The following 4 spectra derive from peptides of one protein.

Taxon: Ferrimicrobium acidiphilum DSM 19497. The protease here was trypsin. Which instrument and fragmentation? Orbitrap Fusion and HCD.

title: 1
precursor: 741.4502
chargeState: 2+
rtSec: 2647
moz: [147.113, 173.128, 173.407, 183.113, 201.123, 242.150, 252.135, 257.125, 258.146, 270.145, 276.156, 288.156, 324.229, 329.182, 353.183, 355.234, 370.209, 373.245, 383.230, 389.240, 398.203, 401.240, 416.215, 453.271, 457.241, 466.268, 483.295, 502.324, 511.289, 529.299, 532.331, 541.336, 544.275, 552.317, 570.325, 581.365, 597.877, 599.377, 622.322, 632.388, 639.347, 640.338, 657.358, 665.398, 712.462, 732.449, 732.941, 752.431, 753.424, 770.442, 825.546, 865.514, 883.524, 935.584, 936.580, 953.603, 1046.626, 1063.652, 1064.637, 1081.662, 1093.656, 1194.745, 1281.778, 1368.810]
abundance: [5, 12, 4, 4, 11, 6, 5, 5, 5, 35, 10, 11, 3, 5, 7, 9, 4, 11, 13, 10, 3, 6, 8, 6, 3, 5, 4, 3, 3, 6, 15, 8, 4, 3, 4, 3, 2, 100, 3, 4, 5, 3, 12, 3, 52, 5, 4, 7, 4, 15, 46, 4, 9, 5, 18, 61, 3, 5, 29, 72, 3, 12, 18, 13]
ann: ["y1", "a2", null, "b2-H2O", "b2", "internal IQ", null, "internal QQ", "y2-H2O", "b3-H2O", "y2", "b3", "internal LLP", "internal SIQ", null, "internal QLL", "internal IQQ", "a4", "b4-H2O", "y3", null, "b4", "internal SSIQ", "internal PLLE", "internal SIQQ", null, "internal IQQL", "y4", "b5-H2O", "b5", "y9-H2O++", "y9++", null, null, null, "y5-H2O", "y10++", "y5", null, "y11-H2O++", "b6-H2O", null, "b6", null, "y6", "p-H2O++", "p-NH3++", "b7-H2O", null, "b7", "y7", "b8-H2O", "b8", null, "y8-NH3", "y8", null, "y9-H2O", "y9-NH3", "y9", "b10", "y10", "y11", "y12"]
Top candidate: ISSIQQLLPLLEK
Reliability: near certain

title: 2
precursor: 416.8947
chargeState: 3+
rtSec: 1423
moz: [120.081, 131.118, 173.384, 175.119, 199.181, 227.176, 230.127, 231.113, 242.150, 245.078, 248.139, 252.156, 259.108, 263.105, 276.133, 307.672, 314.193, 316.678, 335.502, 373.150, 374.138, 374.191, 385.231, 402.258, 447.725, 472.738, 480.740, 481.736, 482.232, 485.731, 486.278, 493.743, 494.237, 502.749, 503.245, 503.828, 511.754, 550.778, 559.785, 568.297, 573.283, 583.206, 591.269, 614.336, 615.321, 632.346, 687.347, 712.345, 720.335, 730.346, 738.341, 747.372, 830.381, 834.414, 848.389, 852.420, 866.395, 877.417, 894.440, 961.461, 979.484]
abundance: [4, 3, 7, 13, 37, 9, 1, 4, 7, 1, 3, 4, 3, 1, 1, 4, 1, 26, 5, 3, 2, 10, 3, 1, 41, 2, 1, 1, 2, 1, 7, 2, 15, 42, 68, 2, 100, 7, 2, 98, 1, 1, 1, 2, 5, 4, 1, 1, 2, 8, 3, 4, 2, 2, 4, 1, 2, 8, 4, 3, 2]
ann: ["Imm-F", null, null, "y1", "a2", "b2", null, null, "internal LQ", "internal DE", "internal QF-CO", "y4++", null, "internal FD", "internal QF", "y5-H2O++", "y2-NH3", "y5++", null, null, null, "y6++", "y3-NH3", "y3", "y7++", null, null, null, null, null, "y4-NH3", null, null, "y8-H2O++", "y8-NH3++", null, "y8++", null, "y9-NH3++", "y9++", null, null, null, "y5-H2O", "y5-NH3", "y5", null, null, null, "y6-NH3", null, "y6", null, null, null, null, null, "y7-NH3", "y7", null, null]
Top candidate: ILQFDETARR
Reliability: near certain

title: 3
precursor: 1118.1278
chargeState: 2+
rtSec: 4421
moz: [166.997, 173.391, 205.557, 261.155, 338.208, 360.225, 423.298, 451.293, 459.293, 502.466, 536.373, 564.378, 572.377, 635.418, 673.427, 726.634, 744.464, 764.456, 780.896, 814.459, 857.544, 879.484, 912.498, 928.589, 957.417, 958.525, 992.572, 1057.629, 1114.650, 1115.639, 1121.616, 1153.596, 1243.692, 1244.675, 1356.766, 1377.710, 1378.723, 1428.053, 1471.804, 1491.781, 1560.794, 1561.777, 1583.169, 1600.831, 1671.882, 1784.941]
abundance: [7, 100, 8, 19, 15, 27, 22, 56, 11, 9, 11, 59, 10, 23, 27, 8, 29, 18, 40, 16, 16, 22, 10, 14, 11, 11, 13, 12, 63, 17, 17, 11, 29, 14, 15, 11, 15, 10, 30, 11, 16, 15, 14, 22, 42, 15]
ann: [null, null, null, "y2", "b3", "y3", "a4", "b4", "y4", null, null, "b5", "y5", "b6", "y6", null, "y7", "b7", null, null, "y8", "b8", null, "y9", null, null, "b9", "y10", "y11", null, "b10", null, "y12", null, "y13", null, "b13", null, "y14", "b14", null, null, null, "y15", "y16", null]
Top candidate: [Gln->pyro-Glu]-QLLIIAEDLEGEALATLVVNK
Reliability: near certain

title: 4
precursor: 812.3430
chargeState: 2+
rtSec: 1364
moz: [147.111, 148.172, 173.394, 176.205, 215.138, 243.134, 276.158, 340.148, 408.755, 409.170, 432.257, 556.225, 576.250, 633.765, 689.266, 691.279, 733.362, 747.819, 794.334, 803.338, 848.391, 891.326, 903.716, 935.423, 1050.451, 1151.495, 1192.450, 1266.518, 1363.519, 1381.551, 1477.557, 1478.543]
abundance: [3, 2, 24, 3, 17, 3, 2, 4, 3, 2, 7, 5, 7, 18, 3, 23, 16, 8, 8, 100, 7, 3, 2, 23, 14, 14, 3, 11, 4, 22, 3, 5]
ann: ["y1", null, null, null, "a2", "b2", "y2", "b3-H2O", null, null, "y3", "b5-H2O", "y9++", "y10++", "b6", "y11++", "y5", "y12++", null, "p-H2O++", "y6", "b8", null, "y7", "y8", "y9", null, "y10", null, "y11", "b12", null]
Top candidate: EIDDTDSDWDREK
Reliability: near certain

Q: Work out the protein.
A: Chaperonin GroEL (groEL2, A0A0D8FX83).

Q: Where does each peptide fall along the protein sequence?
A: ILQFDETARR (4-13), ISSIQQLLPLLEK (225-237), QLLIIAEDLEGEALATLVVNK (244-264), EIDDTDSDWDREK (350-362).

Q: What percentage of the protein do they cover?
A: 57 of 550 amino acid residues (10%).